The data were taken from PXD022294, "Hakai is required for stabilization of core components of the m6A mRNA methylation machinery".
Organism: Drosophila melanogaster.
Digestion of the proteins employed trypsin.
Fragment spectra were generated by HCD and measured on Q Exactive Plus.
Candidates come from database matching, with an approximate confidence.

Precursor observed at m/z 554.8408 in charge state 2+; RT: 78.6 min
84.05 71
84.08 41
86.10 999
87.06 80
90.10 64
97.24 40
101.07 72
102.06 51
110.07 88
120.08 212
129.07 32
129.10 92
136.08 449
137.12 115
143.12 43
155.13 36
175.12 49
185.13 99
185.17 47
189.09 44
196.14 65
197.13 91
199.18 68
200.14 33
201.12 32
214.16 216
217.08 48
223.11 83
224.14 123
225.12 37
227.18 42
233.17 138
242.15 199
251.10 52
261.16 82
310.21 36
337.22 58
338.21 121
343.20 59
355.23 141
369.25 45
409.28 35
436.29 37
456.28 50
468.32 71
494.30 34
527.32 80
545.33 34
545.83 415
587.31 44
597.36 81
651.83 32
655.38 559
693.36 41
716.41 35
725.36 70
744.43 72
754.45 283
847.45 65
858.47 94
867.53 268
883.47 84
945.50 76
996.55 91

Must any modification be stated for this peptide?
Modified: yes (a heavy SILAC label on R11).

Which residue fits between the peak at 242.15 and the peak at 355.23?
Peak-to-peak difference 113.08; matches leucine or isoleucine (L/I), residue mass 113.08.

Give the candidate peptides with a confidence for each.
QLLVGAAIGTR[Label:13C(6)15N(4)], 99%

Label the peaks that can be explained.
Imm-Q-NH3 at 84.05; Imm-L/I at 86.10; a1 at 101.07; GA internal at 129.07; y1 at 185.13; LL-CO internal at 199.18; a2 at 214.16; b2-H2O at 224.14; b2-NH3 at 225.12; LL internal at 227.18; b2 at 242.15; b3-H2O at 337.22; b3-NH3 at 338.21; y3 at 343.20; b3 at 355.23; b4-H2O at 436.29; y4 at 456.28; b5-NH3 at 494.30; y5 at 527.32; parent-H2O++ at 545.83; y7 at 655.38; y8 at 754.45; y9 at 867.53

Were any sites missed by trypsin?
No.

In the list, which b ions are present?
b2 and b3.

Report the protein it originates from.
Inosine-5'-monophosphate dehydrogenase (ras, Q07152), residues 262 to 272; number of other genes with the same peptide: 1.